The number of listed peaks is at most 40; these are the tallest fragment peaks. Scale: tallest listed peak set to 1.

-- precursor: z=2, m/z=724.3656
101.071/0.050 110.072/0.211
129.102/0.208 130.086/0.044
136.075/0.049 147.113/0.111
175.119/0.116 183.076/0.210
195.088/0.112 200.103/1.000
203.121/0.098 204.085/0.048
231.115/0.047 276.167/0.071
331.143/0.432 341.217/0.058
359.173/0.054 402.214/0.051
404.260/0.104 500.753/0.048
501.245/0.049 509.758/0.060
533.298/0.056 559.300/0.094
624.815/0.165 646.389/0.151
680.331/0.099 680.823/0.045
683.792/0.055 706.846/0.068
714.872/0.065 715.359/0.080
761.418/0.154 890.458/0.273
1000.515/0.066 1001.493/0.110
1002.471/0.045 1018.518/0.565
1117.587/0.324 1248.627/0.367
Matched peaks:
imm. Q	101.071
y1	175.119
b2-NH3	183.076
b2	200.103
internal MV-CO	203.121
internal MV	231.115
y2	276.167
b3	331.143
internal QMV	359.173
y3	404.260
y8-H2O++	500.753
y8-NH3++	501.245
y8++	509.758
y9++	559.300
y10++	624.815
y5	646.389
y11-NH3++	680.331
precursor-H2O++	715.359
y6	761.418
y7	890.458
y8-H2O	1000.515
y8-NH3	1001.493
y8	1018.518
y9	1117.587
y10	1248.627
Possible identities:
1) AQMVQEDLEKTR (0.99)
Explained intensity: 80%
Cleavages seen: 9 of 11
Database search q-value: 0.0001
Neutral mass: 1446.717 Da
Order not shown by the fragments: A1-Q2, L8-E9

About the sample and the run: The study's record names Homo sapiens and Mus musculus. Peptides were produced with trypsin as the protease. Measured on Q Exactive.